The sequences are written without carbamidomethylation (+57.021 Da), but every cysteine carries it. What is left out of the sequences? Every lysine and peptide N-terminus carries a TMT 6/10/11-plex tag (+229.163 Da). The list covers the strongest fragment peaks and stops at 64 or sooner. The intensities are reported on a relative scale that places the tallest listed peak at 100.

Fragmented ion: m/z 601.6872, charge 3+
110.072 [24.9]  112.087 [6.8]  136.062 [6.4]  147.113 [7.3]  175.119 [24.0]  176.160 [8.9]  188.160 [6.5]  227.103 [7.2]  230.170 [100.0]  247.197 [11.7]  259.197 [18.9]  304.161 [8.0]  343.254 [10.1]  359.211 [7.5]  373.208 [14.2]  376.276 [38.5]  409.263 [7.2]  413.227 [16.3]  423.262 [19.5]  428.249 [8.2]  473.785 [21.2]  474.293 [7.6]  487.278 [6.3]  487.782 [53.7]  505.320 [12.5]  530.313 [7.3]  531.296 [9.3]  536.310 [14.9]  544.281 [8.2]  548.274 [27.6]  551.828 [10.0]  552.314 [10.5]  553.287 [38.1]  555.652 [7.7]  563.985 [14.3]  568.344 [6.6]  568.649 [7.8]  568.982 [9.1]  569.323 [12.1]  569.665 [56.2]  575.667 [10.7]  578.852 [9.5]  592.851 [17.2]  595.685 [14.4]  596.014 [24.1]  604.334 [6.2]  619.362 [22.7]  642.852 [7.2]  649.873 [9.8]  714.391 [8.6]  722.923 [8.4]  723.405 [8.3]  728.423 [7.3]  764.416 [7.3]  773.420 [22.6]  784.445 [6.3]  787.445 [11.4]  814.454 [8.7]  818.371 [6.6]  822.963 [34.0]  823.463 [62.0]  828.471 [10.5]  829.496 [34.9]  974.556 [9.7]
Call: EKEEPLNEK
How sure: 0.99
PTMs: only the fixed ones
Monoisotopic mass: 1802.0394 Da
Precursor mass error: +0.2 ppm
Source protein: Mitochondrial inner membrane m-AAA protease component AFG3L2 (Afg3l2, Q8JZQ2)
Residues: 791-799
Taxon: Mus musculus
Precursor neutral mass: 1802.040 Da
Fragment annotation: 230.170 [tag ion]; 359.211 [b1+]; 376.276 [y1+]; 423.262 [b3++]; 487.782 [b4++]; 505.320 [y2+]; 536.310 [b5++]; 592.851 [b6++]; 595.685 [precursor-H2O+++]; 596.014 [precursor-NH3+++]; 619.362 [y3+]; 649.873 [b7++]; 714.391 [b8++]; 722.923 [y8++]; 829.496 [y5+]; 974.556 [b4+]

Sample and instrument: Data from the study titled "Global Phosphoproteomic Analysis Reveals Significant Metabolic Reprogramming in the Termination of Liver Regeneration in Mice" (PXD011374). Taxon: Mus musculus. Recorded for this sample: material: liver; extract: phosphopeptides (IMAC enrichment). Protease: trypsin. MS/MS on Q Exactive Plus, fragmentation by HCD.